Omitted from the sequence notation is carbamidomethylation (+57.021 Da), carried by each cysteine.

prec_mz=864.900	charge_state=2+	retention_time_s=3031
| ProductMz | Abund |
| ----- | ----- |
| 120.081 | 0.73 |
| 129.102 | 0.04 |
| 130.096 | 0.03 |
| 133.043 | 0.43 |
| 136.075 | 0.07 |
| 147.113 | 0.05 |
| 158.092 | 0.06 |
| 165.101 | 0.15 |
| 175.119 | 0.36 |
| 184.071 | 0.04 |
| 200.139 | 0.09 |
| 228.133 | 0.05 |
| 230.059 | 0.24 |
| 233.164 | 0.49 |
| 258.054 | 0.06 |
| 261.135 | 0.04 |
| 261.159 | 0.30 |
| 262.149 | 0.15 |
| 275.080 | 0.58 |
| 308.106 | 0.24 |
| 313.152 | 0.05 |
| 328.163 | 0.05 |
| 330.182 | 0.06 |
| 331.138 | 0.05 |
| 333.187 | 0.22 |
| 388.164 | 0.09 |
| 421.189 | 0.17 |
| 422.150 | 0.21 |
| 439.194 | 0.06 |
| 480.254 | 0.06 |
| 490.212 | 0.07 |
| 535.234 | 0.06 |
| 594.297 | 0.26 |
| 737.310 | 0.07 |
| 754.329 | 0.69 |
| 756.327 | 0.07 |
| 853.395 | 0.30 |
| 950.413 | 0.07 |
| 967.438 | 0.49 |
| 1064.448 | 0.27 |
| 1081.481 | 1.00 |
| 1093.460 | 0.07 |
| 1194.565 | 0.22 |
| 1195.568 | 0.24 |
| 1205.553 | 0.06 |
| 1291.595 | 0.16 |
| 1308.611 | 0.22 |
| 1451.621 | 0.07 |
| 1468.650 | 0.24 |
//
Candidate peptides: {"LFCNINNVCNFASR": "99%"}
Modified residues: only the fixed ones; Formula: C73H113N23O22S2; Intensity explained: 85%; Bonds covered: 12 of 13; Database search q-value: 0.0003; Species: Homo sapiens; Precursor neutral mass: 1727.785 Da; Cleavage: one end was not made by the enzyme; Stretches of unproven order: L1-F2
Ion assignments: 120.081 [imm. F], 133.043 [imm. C(cam)], 158.092 [y1-17], 175.119 [y1], 200.139 [NI-28 internal], 228.133 [NI internal], 233.164 [a2], 261.159 [b2], 262.149 [y2], 275.080 [CN internal], 308.106 [FC internal], 328.163 [NNV internal], 333.187 [y3], 388.164 [CNI internal], 421.189 [b3], 422.150 [FCN internal], 480.254 [y4], 535.234 [b4], 594.297 [y5], 754.329 [y6], 853.395 [y7], 950.413 [y8-17], 967.438 [y8], 1064.448 [y9-17], 1081.481 [y9], 1194.565 [y10], 1195.568 [y10 13C], 1308.611 [y11], 1451.621 [y12-17], 1468.650 [y12]

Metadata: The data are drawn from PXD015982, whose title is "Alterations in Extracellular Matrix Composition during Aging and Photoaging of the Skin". Sample origin: Homo sapiens. Sample conditions: material: skin, forearm (sun-exposed). For digestion, trypsin was used. For these measurements the instrument was LTQ Orbitrap Velos.